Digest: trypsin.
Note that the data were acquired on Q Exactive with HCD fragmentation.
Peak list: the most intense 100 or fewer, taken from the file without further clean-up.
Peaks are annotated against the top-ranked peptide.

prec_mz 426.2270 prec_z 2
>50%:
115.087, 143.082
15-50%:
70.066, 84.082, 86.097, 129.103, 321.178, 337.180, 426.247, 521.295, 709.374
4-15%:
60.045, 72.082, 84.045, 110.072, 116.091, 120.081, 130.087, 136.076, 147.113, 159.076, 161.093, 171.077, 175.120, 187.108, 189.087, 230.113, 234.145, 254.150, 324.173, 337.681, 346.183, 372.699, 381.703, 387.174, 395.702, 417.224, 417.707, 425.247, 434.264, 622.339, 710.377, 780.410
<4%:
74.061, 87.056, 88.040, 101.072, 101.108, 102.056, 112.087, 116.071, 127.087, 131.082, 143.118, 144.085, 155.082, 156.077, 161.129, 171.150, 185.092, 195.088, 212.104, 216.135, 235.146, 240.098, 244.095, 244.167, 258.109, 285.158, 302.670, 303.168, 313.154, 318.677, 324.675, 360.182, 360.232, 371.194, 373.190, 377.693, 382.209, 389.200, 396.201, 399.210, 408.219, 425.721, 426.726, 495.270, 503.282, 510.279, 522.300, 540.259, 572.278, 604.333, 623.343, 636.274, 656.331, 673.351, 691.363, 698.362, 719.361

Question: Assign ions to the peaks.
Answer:
a2	115.087
b2	143.082
y7	709.374
immonium L/I	86.097
y5	521.295
y1-H2O	129.103
immonium K-NH3	84.082
y3	321.178
y6	622.339
y7 13C	710.377
y1	147.113
y2	234.145
y8-H2O++	381.703
int. ST	189.087
immonium S	60.045
int. AS	159.076
y1-NH3	130.087
y7-H2O++	346.183
int. ST-CO	161.093
b3	230.113
y4	434.264
int. ST-H2O	171.077
parent-H2O++	417.224
y8	780.410
a2 13C	116.091
immonium T	74.061
y7-H2O	691.363
y6 13C	623.343
int. AS-CO	131.082
b2 13C	144.085
b3-H2O	212.104
y6-H2O++	302.670
y5-H2O	503.282
y3-H2O	303.168
y5 13C	522.300
y2-H2O	216.135
immonium K	101.108
y2 13C	235.146
b4-H2O	313.154
y6-H2O	604.333

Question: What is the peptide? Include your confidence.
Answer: AASTSLSSK (prob. 0.99)

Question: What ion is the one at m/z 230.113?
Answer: The annotation at m/z 230.113 is b3, which stands for the first 3 residues (AAS), charge 1+.

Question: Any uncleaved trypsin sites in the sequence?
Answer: Missed cleavages: none.

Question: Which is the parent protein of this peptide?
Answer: T-complex protein 1 subunit delta (CCT4, P39078), residues 153 to 161.

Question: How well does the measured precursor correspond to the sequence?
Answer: The calculated m/z equals 426.2271; accordingly, the error equals -0.2 ppm.